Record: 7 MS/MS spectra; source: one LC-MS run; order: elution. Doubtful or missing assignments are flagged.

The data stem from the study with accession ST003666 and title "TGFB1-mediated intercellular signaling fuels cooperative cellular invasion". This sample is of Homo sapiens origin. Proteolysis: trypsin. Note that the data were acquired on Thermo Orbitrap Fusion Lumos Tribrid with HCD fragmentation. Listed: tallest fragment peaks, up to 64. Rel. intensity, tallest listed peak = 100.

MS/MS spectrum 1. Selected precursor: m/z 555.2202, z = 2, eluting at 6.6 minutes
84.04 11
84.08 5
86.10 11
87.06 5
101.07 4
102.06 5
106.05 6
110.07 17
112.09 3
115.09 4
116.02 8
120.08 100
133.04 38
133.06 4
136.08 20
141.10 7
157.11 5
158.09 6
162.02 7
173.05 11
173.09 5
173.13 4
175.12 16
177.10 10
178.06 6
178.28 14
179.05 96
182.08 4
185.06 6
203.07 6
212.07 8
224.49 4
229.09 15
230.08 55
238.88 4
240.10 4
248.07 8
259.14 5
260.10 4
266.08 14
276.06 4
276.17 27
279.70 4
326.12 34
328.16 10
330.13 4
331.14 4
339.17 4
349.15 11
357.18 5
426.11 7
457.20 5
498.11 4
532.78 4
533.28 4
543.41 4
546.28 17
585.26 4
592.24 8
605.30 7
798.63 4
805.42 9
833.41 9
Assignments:
ion	m/z
y1	106.05
y2	266.08
y3	426.11
b2	229.09
b3	328.16
b4	457.20
b5	585.26
y2-H2O	248.07
b2-NH3	212.07
a1	87.06
E-H2O immonium	84.04
Q immonium	101.07
E immonium	102.06
C(cam) immonium	133.04
Assignment: NNVEQVC[+57.0215]C[+57.0215]S (0.90)
Modifications: carbamidomethylation on C7 and carbamidomethylation on C8
Matched intensity: 18%
Bond coverage: 7 of 8
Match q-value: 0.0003
Protein: Collagen alpha-1(VI) chain (COL6A1, P12109)

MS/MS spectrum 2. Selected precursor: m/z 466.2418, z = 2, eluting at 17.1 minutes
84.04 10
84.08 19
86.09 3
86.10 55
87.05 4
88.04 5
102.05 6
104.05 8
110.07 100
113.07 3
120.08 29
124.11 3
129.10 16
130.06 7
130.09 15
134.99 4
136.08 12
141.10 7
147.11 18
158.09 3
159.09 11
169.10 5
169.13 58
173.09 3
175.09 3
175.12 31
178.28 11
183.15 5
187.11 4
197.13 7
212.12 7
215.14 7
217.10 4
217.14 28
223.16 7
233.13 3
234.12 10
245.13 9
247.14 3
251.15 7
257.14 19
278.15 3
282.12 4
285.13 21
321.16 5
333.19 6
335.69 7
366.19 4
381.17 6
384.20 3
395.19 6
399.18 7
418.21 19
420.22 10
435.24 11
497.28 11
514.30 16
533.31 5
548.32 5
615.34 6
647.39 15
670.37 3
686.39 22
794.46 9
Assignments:
ion	m/z
y1	147.11
y2	333.19
y3	420.22
y4	533.31
y5	670.37
y5++	335.69
b3	399.18
y1-H2O	129.10
y1-NH3	130.09
b3-H2O	381.17
a1	87.05
a2	234.12
K-NH3 immonium	84.08
L/I immonium	86.10
H immonium	110.07
F immonium	120.08
W immonium	159.09
Assignment: NFHISWK (0.75); another sequence or form (0.25)

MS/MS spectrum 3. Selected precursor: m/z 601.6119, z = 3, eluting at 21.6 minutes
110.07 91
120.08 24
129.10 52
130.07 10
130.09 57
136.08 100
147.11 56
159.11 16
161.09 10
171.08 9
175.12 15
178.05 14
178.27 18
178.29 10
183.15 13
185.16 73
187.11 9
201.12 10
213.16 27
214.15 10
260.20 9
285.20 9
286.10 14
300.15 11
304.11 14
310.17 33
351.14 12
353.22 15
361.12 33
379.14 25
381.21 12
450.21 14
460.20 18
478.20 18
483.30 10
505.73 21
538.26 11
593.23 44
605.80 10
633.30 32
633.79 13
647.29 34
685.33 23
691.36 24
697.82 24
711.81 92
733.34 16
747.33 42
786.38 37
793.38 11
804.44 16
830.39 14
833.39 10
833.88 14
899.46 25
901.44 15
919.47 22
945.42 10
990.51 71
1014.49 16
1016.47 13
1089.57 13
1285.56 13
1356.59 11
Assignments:
ion	m/z
y1	147.11
y2	310.17
y3	381.21
y6	793.38
y9++	605.80
y14++	833.39
b4	379.14
b5	478.20
b6	593.23
b9++	505.73
b11++	647.29
b12++	711.81
b13++	747.33
y1-H2O	129.10
y1-NH3	130.09
b4-H2O	361.12
b5-H2O	460.20
a4	351.14
a5	450.21
internal-SV-CO	159.11
internal-SV	187.11
H immonium	110.07
F immonium	120.08
Y immonium	136.08
Assignment: HD[-18.0106]GSVDFNRPWEAYK (0.75); HDGS[-18.0106]VDFNRPWEAYK (0.10); another sequence or form (0.15)
Localization is not certain.
Protein: Angiopoietin-related protein 4 (ANGPTL4, Q9BY76)

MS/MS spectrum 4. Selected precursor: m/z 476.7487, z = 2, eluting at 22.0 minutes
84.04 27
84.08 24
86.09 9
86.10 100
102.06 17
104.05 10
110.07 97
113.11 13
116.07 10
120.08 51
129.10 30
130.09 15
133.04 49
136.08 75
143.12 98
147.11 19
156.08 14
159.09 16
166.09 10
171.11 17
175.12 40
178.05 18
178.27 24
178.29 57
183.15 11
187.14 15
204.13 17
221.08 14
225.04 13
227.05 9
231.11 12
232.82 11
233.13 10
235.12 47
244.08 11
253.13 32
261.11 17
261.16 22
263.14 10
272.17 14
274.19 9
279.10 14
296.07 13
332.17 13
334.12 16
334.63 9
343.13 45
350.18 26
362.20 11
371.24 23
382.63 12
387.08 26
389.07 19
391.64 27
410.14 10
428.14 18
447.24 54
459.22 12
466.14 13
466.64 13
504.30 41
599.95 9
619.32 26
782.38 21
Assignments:
ion	m/z
y1	175.12
y2	274.19
y4	504.30
y5	619.32
y6	782.38
b2	171.11
a2	143.12
internal-YDM	410.14
M immonium	104.05
Y immonium	136.08
Assignment: AVYDMVVR (0.75); another sequence or form (0.25)

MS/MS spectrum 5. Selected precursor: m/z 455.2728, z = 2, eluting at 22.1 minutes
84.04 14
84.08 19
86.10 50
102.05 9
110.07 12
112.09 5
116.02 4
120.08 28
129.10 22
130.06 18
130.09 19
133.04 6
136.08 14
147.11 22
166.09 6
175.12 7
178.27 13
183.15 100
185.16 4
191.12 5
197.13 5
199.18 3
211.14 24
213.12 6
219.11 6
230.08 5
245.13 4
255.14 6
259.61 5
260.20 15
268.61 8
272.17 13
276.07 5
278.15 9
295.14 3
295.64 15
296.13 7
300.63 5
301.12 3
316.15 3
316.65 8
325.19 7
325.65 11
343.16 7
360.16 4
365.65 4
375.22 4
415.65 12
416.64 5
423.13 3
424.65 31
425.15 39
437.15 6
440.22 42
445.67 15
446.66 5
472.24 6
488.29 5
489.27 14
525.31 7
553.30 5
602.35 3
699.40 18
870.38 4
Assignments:
ion	m/z
y1	147.11
y2	260.20
y3	375.22
y4	489.27
y5	602.35
y6	699.40
b2	211.14
y1-H2O	129.10
y1-NH3	130.09
y4-NH3	472.24
a2	183.15
internal-PIN	325.19
internal-IND	343.16
internal-PIND	440.22
internal-PINDL	553.30
K-NH3 immonium	84.08
L/I immonium	86.10
Assignment: PLPINDLK (0.99)
Modifications: none
Matched intensity: 48%
Bond coverage: 6 of 7
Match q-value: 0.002
Protein: Epsilon-sarcoglycan (SGCE, O43556)

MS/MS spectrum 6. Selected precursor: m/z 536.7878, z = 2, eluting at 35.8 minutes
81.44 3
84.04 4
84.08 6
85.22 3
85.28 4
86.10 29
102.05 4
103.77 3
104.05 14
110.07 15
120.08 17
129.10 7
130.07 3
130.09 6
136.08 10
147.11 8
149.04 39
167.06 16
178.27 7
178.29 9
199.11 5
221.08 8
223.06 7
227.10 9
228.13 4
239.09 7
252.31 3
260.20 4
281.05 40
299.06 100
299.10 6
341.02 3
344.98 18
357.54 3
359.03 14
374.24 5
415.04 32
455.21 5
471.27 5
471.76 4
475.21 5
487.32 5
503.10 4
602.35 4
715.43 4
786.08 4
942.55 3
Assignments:
ion	m/z
y1	147.11
y2	260.20
y3	374.24
y4	487.32
y5	602.35
y6	715.43
y8++	471.27
y1-H2O	129.10
y1-NH3	130.09
E-H2O immonium	84.04
K-NH3 immonium	84.08
L/I immonium	86.10
E immonium	102.05
M immonium	104.05
Assignment: MPEIDLNLK (0.98)
Modifications: none
Matched intensity: 20%
Bond coverage: 7 of 8
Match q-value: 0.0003
Protein: Neuroblast differentiation-associated protein AHNAK (AHNAK, Q09666)

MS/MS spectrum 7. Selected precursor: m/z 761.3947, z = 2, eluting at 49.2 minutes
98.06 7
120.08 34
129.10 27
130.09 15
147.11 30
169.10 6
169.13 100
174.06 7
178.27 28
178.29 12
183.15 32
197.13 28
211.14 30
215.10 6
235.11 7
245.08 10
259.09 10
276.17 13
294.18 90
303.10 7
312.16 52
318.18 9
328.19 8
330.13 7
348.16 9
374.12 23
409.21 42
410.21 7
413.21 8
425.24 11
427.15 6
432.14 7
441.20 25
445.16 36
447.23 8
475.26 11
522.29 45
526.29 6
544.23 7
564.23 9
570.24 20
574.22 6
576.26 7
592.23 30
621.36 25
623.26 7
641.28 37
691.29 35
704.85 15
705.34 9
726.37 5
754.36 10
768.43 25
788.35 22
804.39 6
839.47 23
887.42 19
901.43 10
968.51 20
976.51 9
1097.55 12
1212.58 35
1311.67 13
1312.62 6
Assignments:
ion	m/z
y1	147.11
y2	294.18
y3	409.21
y4	522.29
y5	621.36
y6	768.43
y7	839.47
y8	968.51
y9	1097.55
y10	1212.58
y12++	704.85
b2	211.14
b4	425.24
b7	754.36
b8	901.43
y1-H2O	129.10
y1-NH3	130.09
y2-H2O	276.17
a2	183.15
internal-PV-CO	169.13
internal-PV	197.13
internal-VD	215.10
internal-DE	245.08
internal-EE	259.09
internal-PVD	312.16
internal-AFV	318.18
internal-VID	328.19
internal-EEA	330.13
internal-EAF	348.16
internal-DEE	374.12
internal-PVDE	441.20
internal-DEEA	445.16
internal-EAFV	447.23
internal-FVID	475.26
internal-PVDEE	570.24
internal-PVDEEA	641.28
F immonium	120.08
Assignment: IPVDEEAFVIDFK (0.99)
Modifications: none
Matched intensity: 76%
Bond coverage: 12 of 12
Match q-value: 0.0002
Protein: Peptidyl-glycine alpha-amidating monooxygenase (PAM, P19021)